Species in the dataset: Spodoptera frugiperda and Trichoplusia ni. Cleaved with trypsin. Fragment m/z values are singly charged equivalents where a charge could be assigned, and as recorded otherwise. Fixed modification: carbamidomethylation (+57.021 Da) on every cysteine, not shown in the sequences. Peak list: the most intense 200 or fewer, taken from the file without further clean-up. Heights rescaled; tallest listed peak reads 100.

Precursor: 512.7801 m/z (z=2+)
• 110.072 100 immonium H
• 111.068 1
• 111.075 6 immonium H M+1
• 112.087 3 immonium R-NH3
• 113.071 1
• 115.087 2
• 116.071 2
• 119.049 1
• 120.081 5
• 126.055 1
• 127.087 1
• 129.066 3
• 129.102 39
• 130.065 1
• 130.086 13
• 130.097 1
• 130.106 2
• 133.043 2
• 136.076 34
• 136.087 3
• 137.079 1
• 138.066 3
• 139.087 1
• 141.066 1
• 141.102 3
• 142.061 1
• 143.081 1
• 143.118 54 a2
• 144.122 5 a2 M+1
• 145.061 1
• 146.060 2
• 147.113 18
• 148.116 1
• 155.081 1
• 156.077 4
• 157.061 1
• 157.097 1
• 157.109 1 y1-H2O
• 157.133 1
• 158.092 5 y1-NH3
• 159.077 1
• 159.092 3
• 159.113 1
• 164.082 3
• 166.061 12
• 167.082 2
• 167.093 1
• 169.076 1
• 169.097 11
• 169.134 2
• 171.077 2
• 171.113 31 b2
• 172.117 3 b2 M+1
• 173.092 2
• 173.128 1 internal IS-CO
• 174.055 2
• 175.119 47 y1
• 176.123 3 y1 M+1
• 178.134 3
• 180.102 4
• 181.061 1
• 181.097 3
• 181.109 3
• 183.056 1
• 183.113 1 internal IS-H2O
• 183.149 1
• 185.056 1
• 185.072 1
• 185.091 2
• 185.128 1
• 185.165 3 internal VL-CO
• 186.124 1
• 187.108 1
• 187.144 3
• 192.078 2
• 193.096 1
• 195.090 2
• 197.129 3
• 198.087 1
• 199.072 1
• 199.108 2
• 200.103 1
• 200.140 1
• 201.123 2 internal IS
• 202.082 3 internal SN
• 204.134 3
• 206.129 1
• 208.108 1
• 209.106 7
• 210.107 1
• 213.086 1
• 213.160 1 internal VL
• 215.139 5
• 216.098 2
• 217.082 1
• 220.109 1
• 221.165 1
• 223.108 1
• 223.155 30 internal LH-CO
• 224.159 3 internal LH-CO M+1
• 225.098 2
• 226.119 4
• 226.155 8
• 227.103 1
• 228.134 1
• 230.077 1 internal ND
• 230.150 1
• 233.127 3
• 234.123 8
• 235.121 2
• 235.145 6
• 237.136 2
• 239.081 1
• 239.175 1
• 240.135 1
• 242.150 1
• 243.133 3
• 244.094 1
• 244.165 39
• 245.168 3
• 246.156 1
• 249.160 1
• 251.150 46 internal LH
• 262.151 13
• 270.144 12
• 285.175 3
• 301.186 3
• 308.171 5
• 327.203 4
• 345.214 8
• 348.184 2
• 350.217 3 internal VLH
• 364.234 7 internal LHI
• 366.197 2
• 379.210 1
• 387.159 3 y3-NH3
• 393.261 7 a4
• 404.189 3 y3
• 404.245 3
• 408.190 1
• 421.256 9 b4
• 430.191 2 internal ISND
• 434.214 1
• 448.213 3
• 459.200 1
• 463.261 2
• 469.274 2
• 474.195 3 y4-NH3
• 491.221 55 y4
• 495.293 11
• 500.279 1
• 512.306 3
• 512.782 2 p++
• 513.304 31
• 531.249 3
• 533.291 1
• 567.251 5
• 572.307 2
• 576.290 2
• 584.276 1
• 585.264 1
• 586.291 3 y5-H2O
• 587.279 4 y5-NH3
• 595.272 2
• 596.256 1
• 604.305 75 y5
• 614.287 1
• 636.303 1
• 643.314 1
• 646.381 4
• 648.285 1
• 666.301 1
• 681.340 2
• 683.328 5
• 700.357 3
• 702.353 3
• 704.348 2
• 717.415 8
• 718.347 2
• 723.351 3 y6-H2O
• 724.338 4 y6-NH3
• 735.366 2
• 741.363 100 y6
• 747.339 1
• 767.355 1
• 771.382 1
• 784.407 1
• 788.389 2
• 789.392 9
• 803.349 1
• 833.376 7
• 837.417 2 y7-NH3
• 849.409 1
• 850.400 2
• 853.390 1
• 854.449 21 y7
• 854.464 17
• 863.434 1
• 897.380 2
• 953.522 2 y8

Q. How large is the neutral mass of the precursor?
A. Neutral mass = 2 × (m/z − 1.00728) = 1023.546 Da.

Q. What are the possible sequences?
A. AVLHISNDR 99%

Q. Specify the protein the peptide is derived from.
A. SFRICE_012202 (SFRICE_012202, A0A2H1VDD1, Spodoptera frugiperda), residues 51 to 59; the same sequence is also encoded elsewhere (other genes: 2).

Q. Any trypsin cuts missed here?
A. Missed sites: 0.

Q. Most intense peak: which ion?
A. The signal at m/z 110.072 is annotated immonium H: the immonium ion of histidine.

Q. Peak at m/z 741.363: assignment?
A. The peak at m/z 741.363 comes from y6, that is, the last 6 residues (HISNDR), charge 1+.